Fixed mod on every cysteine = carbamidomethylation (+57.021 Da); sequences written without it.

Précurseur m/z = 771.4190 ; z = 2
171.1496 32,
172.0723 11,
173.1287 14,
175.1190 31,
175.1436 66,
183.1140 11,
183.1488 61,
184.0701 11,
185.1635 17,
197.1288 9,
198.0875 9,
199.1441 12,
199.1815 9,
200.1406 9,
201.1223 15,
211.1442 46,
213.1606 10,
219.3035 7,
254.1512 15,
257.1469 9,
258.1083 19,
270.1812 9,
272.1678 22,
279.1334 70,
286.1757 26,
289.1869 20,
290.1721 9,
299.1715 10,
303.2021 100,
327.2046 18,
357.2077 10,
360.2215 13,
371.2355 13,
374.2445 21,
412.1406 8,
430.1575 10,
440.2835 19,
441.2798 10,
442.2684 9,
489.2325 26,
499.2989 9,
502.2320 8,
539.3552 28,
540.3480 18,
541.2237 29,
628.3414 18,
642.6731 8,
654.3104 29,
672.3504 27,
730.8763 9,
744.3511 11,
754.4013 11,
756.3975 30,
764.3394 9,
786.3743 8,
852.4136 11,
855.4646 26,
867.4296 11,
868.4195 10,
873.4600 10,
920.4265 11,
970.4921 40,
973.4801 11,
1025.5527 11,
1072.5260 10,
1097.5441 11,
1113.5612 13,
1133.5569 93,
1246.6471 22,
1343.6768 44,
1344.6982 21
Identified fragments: 175.1190 -> y1 | 272.1678 -> y2 | 371.2355 -> y3 | 499.2989 -> y4 | 628.3414 -> y5 | 756.3975 -> y6 | 855.4646 -> y7 | 970.4921 -> y8 | 1133.5569 -> y9 | 1246.6471 -> y10 | 672.3504 -> y11^2 | 199.1441 -> b2 | 171.1496 -> a2 | 489.2325 -> internal-PLYD
Peptide call: VVPLYDVQEQVPR - 99%
Mods: none; Molecular formula: C70H112N18O21; Error: -1.0 ppm; Matched intensity: 28%; Precursor neutral mass: 1540.823 Da; Order not shown by the fragments: none

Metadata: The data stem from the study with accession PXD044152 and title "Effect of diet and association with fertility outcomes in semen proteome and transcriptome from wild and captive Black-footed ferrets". Sample source (organism): Mustela nigripes. Conditions of this sample: material: semen (pooled by diet group); method: C18 nanoLC 60 min, Orbitrap Exploris 480, data-dependent acquisition. The enzyme used for digestion was trypsin.